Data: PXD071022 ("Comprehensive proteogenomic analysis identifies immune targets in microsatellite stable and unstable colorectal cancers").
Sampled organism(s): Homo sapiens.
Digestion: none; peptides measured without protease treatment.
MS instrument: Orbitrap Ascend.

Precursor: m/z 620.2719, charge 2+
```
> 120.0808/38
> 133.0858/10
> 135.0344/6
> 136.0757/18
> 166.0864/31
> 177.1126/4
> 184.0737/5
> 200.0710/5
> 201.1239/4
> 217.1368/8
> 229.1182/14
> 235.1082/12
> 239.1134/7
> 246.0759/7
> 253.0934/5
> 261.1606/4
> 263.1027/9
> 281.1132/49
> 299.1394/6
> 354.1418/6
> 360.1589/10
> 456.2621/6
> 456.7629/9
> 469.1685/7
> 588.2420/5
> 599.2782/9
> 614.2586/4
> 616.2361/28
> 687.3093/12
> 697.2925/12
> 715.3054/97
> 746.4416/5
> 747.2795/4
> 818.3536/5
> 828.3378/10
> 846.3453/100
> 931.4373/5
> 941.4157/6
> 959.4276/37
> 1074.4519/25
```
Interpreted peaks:
166.0864: y1 +F
281.1132: y2 +D
239.1134: b2 +TH
354.1418: b3 +D
469.1685: b4 +D
616.2361: b5 +F
715.3054: b6 +V
846.3453: b7 +M
959.4276: b8 +I
1074.4519: b9 +D
263.1027: y2-H2O
697.2925: b6-H2O
828.3378: b7-H2O
941.4157: b8-H2O
588.2420: a5
687.3093: a6
818.3536: a7
931.4373: a8
201.1239: internal ID-CO
229.1182: internal ID
253.0934: internal HD
360.1589: internal MID
120.0808: imm. F
First choice: THDDFVMIDF, probability 99%
Elemental formula: C56H78N12O18S
Calculated mass: 1238.5278 Da
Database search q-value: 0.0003
Protein: Autophagy-related protein 13 (ATG13, O75143)
Position in protein: 440-449
Stretches of unproven order: T1-H2